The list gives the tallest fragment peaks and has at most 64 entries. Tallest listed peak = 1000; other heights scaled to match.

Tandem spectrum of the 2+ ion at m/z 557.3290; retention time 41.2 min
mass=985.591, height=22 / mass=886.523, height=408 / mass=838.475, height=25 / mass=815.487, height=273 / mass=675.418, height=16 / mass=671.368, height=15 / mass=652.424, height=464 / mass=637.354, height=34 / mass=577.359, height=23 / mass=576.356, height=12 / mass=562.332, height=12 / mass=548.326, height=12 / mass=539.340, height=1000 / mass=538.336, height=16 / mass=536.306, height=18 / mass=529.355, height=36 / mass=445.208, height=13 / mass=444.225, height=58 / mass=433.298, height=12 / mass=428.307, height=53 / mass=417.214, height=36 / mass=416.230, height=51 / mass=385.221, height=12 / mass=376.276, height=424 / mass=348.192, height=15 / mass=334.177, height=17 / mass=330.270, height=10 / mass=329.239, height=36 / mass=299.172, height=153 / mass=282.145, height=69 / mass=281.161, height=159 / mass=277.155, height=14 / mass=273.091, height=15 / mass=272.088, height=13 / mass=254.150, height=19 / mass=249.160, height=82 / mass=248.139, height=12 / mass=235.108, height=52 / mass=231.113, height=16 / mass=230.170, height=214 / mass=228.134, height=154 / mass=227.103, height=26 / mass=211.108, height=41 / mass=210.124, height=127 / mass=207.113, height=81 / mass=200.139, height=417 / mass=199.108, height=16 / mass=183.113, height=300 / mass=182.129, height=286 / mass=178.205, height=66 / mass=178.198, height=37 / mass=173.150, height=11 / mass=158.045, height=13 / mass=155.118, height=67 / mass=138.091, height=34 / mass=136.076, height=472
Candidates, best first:
1. QVAYIYK[TMT6plex] [99%]
PTMs: a TMT 6/10/11-plex tag on K7
Mass error: +0.1 ppm
Backbone bonds with an ion: 6 of 6
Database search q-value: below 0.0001
Precursor neutral mass: 1112.643 Da
Order not shown by the fragments: none
Identified fragments:
136.076  immonium Y
200.139  a2
207.113  int. AY-CO
210.124  b2-H2O
211.108  b2-NH3
228.134  b2
230.170  whole tag
235.108  int. AY
249.160  int. YI-CO
277.155  int. YI
281.161  b3-H2O
282.145  b3-NH3
299.172  b3
334.177  int. VAY
348.192  int. AYI
376.276  y1
444.225  b4-H2O
445.208  b4-NH3
539.340  y2
548.326  p-H2O²⁺
652.424  y3
815.487  y4
886.523  y5
985.591  y6

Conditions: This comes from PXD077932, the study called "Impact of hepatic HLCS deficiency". Organism: Mus musculus. The sample: run type: fraction series; material: liver; genotype: Hlcs floxed; time: 24 h fasted; tmt mix: eGFP-injected control and iCre-injected Hlcs liver knockout; fraction: 14. Proteins were subjected to digestion with trypsin. Spectra were acquired by HCD fragmentation; the instrument was Orbitrap Fusion Lumos.